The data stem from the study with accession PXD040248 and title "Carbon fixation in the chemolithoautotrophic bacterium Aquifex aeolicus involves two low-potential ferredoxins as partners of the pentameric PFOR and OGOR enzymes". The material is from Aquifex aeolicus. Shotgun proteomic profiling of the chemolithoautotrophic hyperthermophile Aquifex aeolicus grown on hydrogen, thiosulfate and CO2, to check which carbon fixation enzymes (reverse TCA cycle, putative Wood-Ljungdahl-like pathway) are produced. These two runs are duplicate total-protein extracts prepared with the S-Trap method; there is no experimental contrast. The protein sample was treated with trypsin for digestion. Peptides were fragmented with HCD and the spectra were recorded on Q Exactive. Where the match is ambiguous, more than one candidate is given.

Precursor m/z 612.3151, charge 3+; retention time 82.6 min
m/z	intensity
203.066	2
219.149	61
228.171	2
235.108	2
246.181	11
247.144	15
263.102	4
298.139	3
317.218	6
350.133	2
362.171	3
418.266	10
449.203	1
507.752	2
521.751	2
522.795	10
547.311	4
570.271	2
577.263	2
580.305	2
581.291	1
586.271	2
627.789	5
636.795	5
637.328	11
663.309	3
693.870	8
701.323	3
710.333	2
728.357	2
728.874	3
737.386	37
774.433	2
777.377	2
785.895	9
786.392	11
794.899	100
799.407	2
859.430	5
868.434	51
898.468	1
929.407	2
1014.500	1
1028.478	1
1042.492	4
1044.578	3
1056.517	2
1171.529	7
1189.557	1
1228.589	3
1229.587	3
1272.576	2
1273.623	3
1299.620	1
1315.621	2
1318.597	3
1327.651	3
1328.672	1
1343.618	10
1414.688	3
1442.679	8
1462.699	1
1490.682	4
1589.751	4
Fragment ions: internal DS at 203.07; a2 at 219.15; y2-H2O at 228.17; internal FD-CO at 235.11; y2 at 246.18; b2 at 247.14; internal FD at 263.10; y3 at 317.22; internal FDS at 350.13; b3 at 362.17; y4 at 418.27; b4 at 449.20; y9(2+) at 522.80; y5 at 547.31; y10(2+) at 580.31; y11(2+) at 637.33; y12(2+) at 693.87; y13-NH3(2+) at 728.87; y13(2+) at 737.39; y7 at 774.43; y14-H2O(2+) at 785.90; y14-H2O(2+)+i at 786.39; y14(2+) at 794.90; y15-H2O(2+) at 859.43; y15(2+) at 868.43; y9 at 1044.58; b14 at 1589.75
Proposed sequence: VFDSLNDNRNIETAVK
Confidence: confident
Modifications: none; Elemental formula: C78H127N23O28; Theoretical neutral mass: 1833.9221 Da; Share of listed intensity explained: 78%; Bonds covered: 12 of 15; Protein: Pyruvate carboxylase c-terminal domain (pycA, O67484); Protein positions: 138-153; Order not fixed by the main ion series: N8-R9, N10-I11, V15-K16